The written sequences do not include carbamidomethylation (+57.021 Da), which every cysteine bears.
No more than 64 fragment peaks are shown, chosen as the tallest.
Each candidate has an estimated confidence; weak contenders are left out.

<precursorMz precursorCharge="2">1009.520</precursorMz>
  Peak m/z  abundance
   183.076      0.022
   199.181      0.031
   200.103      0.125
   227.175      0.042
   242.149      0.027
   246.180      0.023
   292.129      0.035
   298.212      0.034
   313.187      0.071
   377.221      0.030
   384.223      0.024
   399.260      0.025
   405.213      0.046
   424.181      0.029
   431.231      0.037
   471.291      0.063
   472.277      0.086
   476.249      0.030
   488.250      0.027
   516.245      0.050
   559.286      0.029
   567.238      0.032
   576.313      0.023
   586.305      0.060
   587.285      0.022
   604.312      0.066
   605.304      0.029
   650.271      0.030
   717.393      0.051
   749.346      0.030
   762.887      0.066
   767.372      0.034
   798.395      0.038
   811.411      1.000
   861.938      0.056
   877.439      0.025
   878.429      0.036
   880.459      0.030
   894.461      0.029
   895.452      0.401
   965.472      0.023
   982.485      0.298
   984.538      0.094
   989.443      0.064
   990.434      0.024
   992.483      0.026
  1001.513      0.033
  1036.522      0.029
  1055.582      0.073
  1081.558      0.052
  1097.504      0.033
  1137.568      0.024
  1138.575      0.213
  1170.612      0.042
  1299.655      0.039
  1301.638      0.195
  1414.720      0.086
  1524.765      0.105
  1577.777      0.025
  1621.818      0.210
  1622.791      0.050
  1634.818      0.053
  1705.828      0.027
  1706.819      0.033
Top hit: AQIAGYLYGVSPPDNPQ(+0.98)VK
Conf.: 0.65
Other candidates: AQIAGYLYGVSPPDN(+0.98)PQVK (0.30)
The fragments leave the site open.
From protein: Pre-mRNA-processing-splicing factor 8 (PRPF8, Q6P2Q9); Residues: 2122-2140; Species: Homo sapiens
Fragment annotation (best match): 246.180 [y2 +VK], 472.277 [y4 +PQ(+0.98)], 798.395 [y7 +PDN], 895.452 [y8 +P], 982.485 [y9 +S], 1081.558 [y10 +V], 1138.575 [y11 +G], 1301.638 [y12 +Y], 1414.720 [y13 +L], 1577.777 [y14 +Y], 1634.818 [y15 +G], 1705.828 [y16 +A], 200.103 [b2 +AQ], 313.187 [b3 +I], 384.223 [b4 +A], 604.312 [b6 +GY], 717.393 [b7 +L], 880.459 [b8 +Y], 877.439 [y8-H2O], 878.429 [y8-NH3], 183.076 [b2-NH3], 586.305 [b6-H2O], 587.285 [b6-NH3], 576.313 [a6], 242.149 [QI internal], 292.129 [AGY internal], 405.213 [IAGY internal], 424.181 [PPDN internal], 1706.819 [y16+i]

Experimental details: The sample under study is from Homo sapiens. Conditions of this sample: run type: fraction series; material: cell lysate tryptic digest; method: 2D SCX-RP UHPLC-MS/MS, long gradients; fraction: SCX 20 mM salt step. Digestion was done with trypsin. Fragmentation = HCD.